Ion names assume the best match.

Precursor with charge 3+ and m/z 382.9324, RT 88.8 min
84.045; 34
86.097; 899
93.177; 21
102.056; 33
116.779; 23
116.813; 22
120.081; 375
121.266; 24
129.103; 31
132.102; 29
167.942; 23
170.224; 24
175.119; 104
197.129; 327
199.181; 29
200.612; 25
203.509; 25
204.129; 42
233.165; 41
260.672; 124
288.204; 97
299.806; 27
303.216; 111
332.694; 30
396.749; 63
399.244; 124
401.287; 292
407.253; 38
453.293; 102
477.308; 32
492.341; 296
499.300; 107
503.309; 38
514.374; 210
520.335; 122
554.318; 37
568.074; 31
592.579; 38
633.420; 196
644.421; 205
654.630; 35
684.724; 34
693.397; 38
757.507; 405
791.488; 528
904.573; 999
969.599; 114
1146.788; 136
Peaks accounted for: 175.119 = y1, 288.204 = y2, 401.287 = y3, 514.374 = y4, 407.253 = b3, 204.129 = b3(2+), 520.335 = b4, 260.672 = b4(2+), 633.420 = b5, 503.309 = b4-NH3, 492.341 = a4, 1146.788 = parent, 86.097 = Imm-L/I
ID: HRLLLLLLR (0.99)
Formula: C54H99N17O10; Matched intensity: 38%; Bond coverage: 6 of 8; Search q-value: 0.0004; Protein match: Junctional adhesion molecule B (JAM2, P57087); Residues: 7-15; Protein's organism: Homo sapiens; Neutral mass: 1145.775 Da; Residues whose order the peaks leave open: H1-L3

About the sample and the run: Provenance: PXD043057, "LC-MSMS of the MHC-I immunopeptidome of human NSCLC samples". The sample comes from Homo sapiens. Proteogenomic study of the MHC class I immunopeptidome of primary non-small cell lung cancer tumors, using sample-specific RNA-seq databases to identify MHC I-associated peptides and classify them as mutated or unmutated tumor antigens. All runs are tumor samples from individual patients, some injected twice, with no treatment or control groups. The sample: material: lung tumor tissue; clinical group: non-small cell lung carcinoma; extract: MHC class I immunoprecipitation (W6/32), eluted peptides. Enzyme: none (no digestion step). The peptides were measured on orbitrap.